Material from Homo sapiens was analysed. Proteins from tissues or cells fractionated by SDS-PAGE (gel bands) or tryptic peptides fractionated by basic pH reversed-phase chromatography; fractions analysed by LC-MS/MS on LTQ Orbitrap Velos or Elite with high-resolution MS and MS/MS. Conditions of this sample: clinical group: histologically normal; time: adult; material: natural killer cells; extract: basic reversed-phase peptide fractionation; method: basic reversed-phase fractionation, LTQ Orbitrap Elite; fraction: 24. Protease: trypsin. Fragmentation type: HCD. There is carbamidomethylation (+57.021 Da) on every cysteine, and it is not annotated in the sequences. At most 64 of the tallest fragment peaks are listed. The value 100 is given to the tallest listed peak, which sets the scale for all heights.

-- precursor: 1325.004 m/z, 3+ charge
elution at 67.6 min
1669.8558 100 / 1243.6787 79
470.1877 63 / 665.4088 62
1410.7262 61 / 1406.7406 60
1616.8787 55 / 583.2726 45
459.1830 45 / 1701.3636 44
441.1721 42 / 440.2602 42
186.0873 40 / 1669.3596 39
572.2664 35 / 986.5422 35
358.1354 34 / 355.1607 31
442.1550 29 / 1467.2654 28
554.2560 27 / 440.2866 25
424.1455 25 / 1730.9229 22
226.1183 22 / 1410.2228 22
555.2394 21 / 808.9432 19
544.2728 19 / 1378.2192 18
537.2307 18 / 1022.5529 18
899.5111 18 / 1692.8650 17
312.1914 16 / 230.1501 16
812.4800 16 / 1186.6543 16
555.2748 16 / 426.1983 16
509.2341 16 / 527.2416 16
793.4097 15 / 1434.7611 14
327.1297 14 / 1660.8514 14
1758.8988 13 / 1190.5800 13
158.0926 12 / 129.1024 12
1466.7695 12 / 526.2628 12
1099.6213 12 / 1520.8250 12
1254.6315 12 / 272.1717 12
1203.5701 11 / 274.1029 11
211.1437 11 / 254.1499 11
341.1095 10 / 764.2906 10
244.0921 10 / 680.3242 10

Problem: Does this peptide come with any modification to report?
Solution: Yes. Present: oxidation on M18.

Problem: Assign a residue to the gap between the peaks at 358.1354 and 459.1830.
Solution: Taking the difference yields 101.0476, in agreement with threonine (T), residue mass 101.0477.

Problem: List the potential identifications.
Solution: NAGDTLPQEDLPLTKPEM[Oxidation]FENPLYGSLSSFPKPAPR
Certainty: near certain, 99%

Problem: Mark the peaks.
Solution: a2 (158.0926) | b2 (186.0873) | internal-LP (211.1437) | internal-PQ (226.1183) | internal-TK (230.1501) | internal-EN (244.0921) | y2 (272.1717) | internal-GDT (274.1029) | internal-TLP (312.1914) | b4-NH3 (341.1095) | internal-PQE (355.1607) | b4 (358.1354) | y4 (440.2602) | internal-PLTK (440.2866) | b5-H2O (441.1721) | b5-NH3 (442.1550) | b5 (459.1830) | internal-PQED (470.1877) | a6 (544.2728) | b6-H2O (554.2560) | b6-NH3 (555.2394) | b6 (572.2664) | internal-PQEDL (583.2726) | y6 (665.4088) | internal-PQEDLP (680.3242) | internal-PEM[Oxidation]FEN (764.2906) | y15++ (808.9432) | y7 (812.4800) | y8 (899.5111) | y9 (986.5422) | y10 (1099.6213) | y11 (1186.6543) | y21++ (1190.5800) | y12 (1243.6787) | y22++ (1254.6315) | y25-CH4SO++ (1378.2192) | y13 (1406.7406) | y25++ (1410.2228) | y25++ iso1 (1410.7262) | y26-CH4SO++ (1434.7611) | y26++ (1466.7695) | y26++ iso1 (1467.2654) | y15 (1616.8787) | y30-CH4SO++ (1669.3596) | y30-CH4SO++ iso1 (1669.8558) | y30++ (1701.3636) | y16 (1730.9229)

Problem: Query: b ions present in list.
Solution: b2, b4, b5 and b6.